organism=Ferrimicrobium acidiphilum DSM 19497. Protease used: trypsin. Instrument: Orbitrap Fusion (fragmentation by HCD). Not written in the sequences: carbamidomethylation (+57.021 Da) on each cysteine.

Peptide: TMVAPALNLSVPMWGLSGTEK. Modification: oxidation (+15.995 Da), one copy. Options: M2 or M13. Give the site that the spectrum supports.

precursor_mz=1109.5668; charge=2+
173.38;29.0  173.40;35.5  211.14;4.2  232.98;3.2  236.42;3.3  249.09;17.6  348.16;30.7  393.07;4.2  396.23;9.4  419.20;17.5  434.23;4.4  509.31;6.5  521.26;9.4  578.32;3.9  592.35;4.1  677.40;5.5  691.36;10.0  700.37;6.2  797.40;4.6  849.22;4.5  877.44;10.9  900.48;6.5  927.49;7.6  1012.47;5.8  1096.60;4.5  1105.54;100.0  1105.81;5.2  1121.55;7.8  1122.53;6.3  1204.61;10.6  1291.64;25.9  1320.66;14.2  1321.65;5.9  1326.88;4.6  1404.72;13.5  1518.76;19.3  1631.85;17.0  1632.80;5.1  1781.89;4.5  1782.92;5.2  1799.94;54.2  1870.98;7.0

Placement on M2 fits b3 at 348.16, y10 at 1105.54 and y17 at 1799.94; placement on M13 does not. The modified site is M2, giving TM[Oxidation]VAPALNLSVPMWGLSGTEK.

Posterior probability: 99%
What each peak is:
1105.54 → y10
1799.94 → y17
348.16 → b3
1291.64 → y12
1518.76 → y14
249.09 → b2
419.20 → b4
1631.85 → y15
1404.72 → y13
877.44 → y8
1204.61 → y11
691.36 → y7
521.26 → y5
396.23 → internal PALN
927.49 → b9
1870.98 → y18
509.31 → internal PALNL
900.48 → y17 2+
700.37 → b7
1782.92 → y17-NH3
797.40 → b8-NH3
434.23 → y4